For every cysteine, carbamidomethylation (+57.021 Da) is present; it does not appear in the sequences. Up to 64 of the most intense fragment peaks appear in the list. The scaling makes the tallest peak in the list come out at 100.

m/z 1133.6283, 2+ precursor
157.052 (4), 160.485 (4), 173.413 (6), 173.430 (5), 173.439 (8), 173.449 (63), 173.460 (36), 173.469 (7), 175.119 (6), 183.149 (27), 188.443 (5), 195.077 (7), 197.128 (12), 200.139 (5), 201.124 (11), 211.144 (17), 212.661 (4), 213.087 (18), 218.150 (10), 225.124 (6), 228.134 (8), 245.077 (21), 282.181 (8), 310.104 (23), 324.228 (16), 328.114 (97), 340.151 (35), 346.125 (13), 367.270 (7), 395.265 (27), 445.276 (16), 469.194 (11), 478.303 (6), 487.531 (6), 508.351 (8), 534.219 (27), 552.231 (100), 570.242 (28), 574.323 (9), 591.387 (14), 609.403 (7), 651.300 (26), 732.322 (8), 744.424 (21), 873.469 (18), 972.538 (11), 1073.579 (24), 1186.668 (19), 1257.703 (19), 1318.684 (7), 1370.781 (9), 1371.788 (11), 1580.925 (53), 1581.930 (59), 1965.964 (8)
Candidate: QIDETVPIIALTVEGLENIAK (prob. 99%)
Mods: none | Calculated mass: 2265.2468 Da | Precursor mass error: -2.1 ppm | Explained intensity: 51% | Bond coverage: 11 of 20 | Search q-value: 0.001 | Protein match: Response regulator receiver domain protein (HMPREF0397_1619, D5REI4) | Measured neutral mass: 2265.242 Da
Annotated peaks: [(200.139, "y2-H2O"), (201.124, "y2-NH3"), (218.150, "y2"), (225.124, "b2-NH3"), (324.228, "int PII"), (328.114, "int DET-H2O"), (340.151, "b3-NH3"), (346.125, "int DET"), (395.265, "int PIIA"), (445.276, "y4"), (469.194, "b4-NH3"), (508.351, "int PIIAL"), (570.242, "b5-NH3"), (574.323, "y5"), (744.424, "y7"), (873.469, "y8"), (972.538, "y9"), (1073.579, "y10"), (1186.668, "y11"), (1257.703, "y12"), (1370.781, "y13"), (1371.788, "y13+i"), (1580.925, "y15"), (1581.930, "y15+i")]

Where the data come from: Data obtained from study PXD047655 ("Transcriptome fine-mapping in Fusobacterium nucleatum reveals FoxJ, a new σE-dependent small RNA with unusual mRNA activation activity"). Origin (species): Fusobacterium nucleatum subsp. nucleatum ATCC 23726. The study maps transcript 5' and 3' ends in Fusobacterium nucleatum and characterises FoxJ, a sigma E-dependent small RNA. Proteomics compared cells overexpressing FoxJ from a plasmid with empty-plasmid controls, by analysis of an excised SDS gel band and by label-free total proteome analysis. Conditions of this sample: strain: ATCC 23726; material: cells; genome: NZ_CP028109.1. The protein sample was treated with trypsin for digestion. The spectra come from Orbitrap Fusion, and fragmentation was by HCD.